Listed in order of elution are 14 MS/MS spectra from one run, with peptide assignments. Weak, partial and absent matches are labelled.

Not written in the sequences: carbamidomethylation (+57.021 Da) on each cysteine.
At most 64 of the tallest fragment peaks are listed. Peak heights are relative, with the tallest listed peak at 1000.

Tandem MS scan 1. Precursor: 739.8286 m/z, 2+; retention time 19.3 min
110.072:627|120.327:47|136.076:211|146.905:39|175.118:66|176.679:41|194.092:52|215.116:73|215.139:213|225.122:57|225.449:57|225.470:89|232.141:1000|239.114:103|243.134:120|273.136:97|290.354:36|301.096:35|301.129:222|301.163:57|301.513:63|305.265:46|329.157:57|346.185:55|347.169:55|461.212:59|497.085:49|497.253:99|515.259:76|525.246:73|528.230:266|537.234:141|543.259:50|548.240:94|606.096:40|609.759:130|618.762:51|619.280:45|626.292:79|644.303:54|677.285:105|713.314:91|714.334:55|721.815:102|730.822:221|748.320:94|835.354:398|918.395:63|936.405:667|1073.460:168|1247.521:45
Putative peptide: no confident match

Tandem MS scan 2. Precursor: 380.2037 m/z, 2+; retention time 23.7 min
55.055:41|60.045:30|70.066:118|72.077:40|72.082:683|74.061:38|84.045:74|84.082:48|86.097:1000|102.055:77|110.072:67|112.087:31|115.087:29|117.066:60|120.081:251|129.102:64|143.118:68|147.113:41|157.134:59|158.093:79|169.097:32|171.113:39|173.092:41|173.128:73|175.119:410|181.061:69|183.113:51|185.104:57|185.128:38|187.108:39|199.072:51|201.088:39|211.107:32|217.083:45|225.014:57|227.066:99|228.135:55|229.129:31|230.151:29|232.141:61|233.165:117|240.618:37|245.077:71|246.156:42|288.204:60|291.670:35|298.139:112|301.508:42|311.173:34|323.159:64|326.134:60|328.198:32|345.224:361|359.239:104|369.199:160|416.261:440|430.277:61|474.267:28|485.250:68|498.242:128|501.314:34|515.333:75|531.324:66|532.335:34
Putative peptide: EDVAGLR, very likely, 85% / something else, long shot, 15%
Monoisotopic mass: 758.3923 Da
Labelled peaks:
175.119  y1
288.204  y2
345.224  y3
416.261  y4
515.333  y5
245.077  b2
158.093  y1-NH3
328.198  y3-NH3
227.066  b2-H2O
326.134  b3-H2O
102.055  a1
217.083  a2
143.118  int VA-CO
171.113  int VA
228.135  int VAG
72.082  imm(V)
84.045  imm(E-H2O)
86.097  imm(L/I)
112.087  imm(R-NH3)

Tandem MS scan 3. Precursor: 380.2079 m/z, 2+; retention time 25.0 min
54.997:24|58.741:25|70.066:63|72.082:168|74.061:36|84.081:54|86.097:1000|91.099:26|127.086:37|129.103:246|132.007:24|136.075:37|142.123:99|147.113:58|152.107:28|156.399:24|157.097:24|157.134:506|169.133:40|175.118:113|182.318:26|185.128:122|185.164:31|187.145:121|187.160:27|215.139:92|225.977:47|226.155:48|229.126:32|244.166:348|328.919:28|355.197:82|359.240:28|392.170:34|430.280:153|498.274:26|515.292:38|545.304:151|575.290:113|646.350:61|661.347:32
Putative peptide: unassigned

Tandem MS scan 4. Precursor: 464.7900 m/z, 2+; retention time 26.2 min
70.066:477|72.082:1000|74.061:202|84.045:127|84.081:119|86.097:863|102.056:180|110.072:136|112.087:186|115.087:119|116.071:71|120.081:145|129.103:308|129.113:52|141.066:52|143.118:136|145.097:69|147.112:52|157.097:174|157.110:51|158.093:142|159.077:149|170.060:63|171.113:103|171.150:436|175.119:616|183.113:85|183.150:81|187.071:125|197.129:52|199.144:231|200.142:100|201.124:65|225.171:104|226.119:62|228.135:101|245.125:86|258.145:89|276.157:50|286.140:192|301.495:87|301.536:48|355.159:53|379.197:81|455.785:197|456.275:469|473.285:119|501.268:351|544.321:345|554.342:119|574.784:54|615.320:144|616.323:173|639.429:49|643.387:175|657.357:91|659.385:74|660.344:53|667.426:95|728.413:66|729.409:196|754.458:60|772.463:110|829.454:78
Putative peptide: RLNVAVTR, toss-up, 60% / something else, toss-up, 40%
Labelled peaks:
175.119  y1
659.385  y6
772.463  y7
554.342  b5
754.458  b7
157.110  y1-H2O
158.093  y1-NH3
129.113  a1
455.785  precursor-H2O(2+)
456.275  precursor-NH3(2+)
72.082  imm(V)
74.061  imm(T)
86.097  imm(L/I)
112.087  imm(R-NH3)
Another precursor seems to contribute: VGEVAANIR/2 at m/z 464.77, with b2 157.097, b3 286.140, y4 473.285, y5 544.321, y6 643.387, y8 829.454

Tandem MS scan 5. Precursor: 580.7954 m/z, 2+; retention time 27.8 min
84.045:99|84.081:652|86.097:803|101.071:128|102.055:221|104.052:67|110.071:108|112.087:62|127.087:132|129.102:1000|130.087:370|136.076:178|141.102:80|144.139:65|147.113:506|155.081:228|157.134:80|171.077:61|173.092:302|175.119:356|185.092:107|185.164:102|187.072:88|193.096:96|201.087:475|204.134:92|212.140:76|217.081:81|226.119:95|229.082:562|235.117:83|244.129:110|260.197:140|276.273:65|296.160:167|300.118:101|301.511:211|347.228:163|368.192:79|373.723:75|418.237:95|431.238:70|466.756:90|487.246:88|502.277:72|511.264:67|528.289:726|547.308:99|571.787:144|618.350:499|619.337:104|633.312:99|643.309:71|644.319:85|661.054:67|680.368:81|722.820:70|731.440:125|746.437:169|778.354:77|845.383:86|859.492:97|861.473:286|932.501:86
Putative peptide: unassigned

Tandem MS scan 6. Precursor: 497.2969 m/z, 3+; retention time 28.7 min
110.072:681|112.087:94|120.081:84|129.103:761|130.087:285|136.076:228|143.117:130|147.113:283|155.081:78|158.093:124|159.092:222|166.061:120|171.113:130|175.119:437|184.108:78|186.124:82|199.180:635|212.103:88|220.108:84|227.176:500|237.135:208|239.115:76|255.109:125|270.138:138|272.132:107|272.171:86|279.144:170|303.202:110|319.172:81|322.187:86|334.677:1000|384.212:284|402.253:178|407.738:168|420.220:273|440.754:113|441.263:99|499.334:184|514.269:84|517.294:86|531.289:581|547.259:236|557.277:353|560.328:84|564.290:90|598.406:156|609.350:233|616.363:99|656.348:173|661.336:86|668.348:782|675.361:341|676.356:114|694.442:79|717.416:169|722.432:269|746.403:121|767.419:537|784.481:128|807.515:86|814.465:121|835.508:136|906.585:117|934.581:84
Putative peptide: no confident match

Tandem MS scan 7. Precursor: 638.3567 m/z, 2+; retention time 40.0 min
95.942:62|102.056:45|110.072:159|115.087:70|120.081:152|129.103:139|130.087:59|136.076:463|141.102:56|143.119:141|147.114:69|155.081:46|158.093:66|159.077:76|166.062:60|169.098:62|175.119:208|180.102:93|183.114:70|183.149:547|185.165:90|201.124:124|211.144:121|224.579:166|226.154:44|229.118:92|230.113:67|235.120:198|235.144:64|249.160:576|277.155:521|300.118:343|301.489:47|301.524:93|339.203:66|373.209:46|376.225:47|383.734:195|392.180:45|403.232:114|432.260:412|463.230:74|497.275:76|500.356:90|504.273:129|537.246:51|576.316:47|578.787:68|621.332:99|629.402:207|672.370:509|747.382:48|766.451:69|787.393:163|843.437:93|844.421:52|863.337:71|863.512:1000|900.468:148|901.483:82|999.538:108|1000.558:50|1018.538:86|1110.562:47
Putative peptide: LYVLDPATGQAK, very likely, 85% / something else, long shot, 15%
Monoisotopic mass: 1274.6871 Da
Labelled peaks:
147.114  y1
403.232  y4
504.273  y5
672.370  y7
787.393  y8
900.468  y9
999.538  y10
277.155  b2
376.225  b3
129.103  y1-H2O
130.087  y1-NH3
201.124  y2-NH3
249.160  a2
230.113  int ATG
136.076  imm(Y)

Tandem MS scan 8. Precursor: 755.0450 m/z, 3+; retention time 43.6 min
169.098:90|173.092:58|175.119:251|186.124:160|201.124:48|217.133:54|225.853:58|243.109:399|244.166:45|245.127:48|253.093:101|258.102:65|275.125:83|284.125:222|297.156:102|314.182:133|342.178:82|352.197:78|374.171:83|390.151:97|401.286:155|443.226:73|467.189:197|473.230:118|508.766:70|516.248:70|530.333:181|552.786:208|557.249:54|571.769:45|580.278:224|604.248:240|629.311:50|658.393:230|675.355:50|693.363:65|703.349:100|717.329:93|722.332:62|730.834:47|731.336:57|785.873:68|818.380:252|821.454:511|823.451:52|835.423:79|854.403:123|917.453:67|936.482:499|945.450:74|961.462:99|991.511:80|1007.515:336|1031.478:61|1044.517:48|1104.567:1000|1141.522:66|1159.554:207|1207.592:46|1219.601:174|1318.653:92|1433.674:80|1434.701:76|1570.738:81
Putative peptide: no peptide assigned

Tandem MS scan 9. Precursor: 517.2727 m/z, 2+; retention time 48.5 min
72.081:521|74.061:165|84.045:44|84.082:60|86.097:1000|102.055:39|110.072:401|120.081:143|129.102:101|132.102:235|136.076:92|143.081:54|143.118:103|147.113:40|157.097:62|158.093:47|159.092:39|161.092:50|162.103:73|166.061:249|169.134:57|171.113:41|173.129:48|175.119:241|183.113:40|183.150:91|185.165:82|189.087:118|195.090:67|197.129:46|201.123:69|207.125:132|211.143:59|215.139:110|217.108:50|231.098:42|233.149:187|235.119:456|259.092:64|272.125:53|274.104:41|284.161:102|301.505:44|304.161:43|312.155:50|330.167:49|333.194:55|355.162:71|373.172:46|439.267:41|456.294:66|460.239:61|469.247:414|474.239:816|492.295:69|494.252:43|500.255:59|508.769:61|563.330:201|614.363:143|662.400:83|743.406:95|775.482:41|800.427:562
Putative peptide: unassigned

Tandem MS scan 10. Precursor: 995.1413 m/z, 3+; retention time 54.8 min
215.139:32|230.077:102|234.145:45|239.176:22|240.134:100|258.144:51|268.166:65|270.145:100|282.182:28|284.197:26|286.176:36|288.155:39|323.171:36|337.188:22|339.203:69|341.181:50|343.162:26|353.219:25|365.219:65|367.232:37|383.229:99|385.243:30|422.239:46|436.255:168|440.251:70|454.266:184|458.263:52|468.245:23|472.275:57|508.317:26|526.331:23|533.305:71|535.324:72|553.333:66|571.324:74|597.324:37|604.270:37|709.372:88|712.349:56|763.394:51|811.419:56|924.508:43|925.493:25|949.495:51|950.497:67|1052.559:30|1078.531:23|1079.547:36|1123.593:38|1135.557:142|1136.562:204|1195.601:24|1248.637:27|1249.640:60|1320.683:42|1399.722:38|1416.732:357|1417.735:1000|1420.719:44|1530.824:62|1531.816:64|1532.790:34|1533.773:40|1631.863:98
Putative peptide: DNINFLYAHSDEGQQQAQLVDSYISK, very likely, 90%
Monoisotopic mass: 2982.3995 Da
Labelled peaks:
234.145  y2
597.324  y5
712.349  y6
811.419  y7
924.508  y8
1052.559  y9
1123.593  y10
230.077  b2
343.162  b3
604.270  b5
Another precursor seems to contribute: AVSVTLPALGESVTEGTVTR/2 at m/z 994.04, with b3 258.144, b5 458.263, y5 533.305, y7 763.394, y9 949.495, y10 1078.531, y11 1135.557, y12 1248.637, y14 1416.732

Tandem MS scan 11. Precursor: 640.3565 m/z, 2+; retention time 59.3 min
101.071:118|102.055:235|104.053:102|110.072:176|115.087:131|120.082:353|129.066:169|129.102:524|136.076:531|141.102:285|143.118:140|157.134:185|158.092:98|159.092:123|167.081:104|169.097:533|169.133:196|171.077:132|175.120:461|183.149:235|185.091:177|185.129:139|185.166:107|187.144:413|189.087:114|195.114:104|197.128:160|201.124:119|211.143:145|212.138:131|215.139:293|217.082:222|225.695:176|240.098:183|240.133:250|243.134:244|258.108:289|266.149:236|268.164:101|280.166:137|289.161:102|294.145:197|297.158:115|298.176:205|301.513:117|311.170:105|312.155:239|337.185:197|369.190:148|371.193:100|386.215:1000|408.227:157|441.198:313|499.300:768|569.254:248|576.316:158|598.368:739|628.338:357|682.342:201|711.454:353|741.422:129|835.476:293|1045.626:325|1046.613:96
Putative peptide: [Gln->pyro-Glu]-QSIEQLVLPGGR, near certain, 98%
Monoisotopic mass: 1278.6932 Da; Protein: alanine transaminase (OGH68_23330, A0ABY6IAT2); Organism: Streptomyces peucetius
Labelled peaks:
175.120  y1
289.161  y3
386.215  y4
499.300  y5
598.368  y6
711.454  y7
312.155  b3
441.198  b4
569.254  b5
682.342  b6
158.092  y1-NH3
369.190  y4-NH3
294.145  b3-H2O
171.077  a2
268.164  int LPG
371.193  int IEQ
101.071  imm(Q)
102.055  imm(E)

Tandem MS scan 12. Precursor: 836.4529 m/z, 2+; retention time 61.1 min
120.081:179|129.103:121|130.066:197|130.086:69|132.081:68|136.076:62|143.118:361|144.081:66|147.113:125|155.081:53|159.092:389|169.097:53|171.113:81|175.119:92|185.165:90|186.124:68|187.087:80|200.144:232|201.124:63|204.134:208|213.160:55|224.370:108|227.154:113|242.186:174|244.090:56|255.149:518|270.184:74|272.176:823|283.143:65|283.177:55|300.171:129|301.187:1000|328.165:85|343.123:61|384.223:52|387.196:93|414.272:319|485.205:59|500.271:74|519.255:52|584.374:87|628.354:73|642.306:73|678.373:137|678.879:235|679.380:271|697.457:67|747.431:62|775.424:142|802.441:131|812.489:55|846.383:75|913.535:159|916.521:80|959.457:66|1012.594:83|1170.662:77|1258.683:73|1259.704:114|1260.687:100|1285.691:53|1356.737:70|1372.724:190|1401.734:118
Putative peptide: not identified

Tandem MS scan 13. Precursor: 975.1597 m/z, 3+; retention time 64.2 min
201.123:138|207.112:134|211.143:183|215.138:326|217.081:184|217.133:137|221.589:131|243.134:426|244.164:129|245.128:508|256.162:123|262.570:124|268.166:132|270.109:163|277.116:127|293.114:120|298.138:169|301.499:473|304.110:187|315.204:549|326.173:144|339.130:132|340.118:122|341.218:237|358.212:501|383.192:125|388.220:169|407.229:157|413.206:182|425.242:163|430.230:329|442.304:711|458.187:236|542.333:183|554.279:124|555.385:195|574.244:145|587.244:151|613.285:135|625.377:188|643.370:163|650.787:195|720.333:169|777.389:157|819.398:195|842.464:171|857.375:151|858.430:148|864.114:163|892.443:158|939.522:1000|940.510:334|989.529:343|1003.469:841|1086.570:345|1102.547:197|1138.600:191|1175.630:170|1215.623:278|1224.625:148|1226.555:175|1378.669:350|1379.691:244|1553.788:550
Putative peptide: unidentified

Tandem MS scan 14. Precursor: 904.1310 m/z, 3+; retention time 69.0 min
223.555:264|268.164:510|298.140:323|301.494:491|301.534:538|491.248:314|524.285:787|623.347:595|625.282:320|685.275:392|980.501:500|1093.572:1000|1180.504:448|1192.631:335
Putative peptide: QSGDPEAPTEPAPGLAVLDELVTTFR, toss-up, 60% / something else, toss-up, 40%
Labelled peaks:
524.285  y4
623.347  y5
980.501  y8
1093.572  y9
685.275  b7
1180.504  b12
268.164  int PGL
298.140  int PEA
625.282  int PEAPTE

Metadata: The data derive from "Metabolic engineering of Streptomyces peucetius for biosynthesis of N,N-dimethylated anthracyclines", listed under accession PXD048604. Taxon: Streptomyces peucetius subsp. caesius. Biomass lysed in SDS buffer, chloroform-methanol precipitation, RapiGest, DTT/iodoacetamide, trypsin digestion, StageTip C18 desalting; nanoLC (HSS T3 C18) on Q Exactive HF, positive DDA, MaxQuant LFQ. Proteins were cut into peptides with trypsin. Acquired on Q Exactive HF with HCD.